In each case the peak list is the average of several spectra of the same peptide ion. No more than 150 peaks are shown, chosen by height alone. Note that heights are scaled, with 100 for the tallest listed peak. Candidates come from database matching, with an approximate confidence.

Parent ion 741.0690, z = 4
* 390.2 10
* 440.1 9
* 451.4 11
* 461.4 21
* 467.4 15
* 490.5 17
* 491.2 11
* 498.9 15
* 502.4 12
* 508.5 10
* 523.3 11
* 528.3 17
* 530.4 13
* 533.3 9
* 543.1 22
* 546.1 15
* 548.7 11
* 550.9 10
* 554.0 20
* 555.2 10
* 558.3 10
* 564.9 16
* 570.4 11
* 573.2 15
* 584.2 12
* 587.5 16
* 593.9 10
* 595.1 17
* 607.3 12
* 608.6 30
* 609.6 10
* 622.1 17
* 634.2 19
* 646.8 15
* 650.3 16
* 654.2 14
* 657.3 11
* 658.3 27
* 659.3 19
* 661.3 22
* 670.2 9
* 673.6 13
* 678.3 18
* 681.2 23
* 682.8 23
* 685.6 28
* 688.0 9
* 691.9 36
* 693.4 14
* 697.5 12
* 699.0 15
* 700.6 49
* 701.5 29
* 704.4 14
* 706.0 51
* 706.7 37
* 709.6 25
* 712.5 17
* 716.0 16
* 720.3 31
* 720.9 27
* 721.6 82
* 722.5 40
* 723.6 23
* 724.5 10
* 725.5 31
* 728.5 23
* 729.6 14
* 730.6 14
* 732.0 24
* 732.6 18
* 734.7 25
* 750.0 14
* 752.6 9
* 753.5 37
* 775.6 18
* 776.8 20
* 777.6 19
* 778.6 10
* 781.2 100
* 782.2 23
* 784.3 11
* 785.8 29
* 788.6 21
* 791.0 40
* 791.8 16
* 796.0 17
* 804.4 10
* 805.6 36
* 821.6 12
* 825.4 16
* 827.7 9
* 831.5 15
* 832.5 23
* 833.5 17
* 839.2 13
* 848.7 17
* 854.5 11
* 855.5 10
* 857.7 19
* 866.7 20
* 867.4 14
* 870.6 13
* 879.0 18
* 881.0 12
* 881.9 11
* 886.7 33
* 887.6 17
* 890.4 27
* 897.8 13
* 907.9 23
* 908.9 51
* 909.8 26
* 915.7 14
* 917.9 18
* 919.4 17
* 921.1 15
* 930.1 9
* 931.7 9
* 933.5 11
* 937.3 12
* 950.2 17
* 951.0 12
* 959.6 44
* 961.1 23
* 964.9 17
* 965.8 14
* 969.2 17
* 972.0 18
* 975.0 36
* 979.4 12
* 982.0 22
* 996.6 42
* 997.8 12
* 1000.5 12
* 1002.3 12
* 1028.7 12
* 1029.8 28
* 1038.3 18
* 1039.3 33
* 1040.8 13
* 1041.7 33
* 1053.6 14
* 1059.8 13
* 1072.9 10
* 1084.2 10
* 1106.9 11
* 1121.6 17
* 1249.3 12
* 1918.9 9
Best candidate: (itraq8)-DNFWEMGDTGPC(cam)GPC(cam)TEIHYDR
Conf.: strong
Alternatives: none
Modifications: an iTRAQ 8-plex tag on the N-terminus, carbamidomethylation on C12 and carbamidomethylation on C15
Theoretical neutral mass: 2960.2471 Da
Matched intensity: 10%
Bonds covered: 9 of 21
Protein match: Alanine--tRNA ligase (ALATS, P36428)
Order taken from the database: D1-F3, G7-T9, G10-P11, C12-G13, P14-C15, E17-R22
Annotation: 681.2 (b3+), 704.4 (y11++), 781.2 (y13++), 832.5 (y6+), 867.4 (b4+), 886.7 (b13++), 917.9 (y16++), 933.5 (y7+), 996.6 (b5+)

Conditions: Taxon: Arabidopsis thaliana. Precursor fragmentation: CID. Fragment m/z values are accurate only to about 0.5.